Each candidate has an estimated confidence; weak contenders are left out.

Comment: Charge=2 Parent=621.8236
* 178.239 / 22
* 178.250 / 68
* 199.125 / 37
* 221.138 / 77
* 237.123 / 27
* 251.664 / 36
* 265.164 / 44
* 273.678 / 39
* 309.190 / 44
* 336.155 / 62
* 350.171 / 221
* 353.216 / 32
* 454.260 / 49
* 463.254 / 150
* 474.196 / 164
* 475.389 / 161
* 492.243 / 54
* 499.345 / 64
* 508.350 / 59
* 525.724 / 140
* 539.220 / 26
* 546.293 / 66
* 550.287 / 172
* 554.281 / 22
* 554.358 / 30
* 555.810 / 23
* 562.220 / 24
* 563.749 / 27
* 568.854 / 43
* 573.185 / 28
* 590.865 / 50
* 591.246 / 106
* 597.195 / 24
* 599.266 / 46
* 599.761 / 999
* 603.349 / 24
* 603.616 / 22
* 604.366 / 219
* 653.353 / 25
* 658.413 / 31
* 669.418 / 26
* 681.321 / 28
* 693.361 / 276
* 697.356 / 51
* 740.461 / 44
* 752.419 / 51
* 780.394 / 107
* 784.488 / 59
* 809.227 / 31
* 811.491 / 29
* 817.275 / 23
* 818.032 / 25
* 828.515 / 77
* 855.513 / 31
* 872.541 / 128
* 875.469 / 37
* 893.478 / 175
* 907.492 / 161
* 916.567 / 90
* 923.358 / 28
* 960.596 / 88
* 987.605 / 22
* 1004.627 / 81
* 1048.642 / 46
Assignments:
237.12 a2
336.16 b3
350.17 y3
463.25 y4
546.29 b5
550.29 y5
693.36 b6
697.36 y6
780.39 b7
875.47 b8-H2O
893.48 b8
907.49 y8
Candidate peptides: {"TYAPLFSLPSF": "99%"}
Intensity explained: 29%; Bond coverage: 5 of 10; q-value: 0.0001; Protein's organism: Homo sapiens

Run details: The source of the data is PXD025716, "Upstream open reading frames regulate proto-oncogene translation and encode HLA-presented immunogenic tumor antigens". Organism of origin: Homo sapiens. Conditions of this sample: material: CD34-enriched hematopoietic progenitor cells from mobilized blood; clinical group: benign (no hematological malignancy); extract: HLA class I peptides (W6/32 immunoaffinity); method: nano-LC-MS/MS, Orbitrap Fusion Lumos, CID, positive. Undigested sample; no protease applied. Fragmentation was carried out by CID.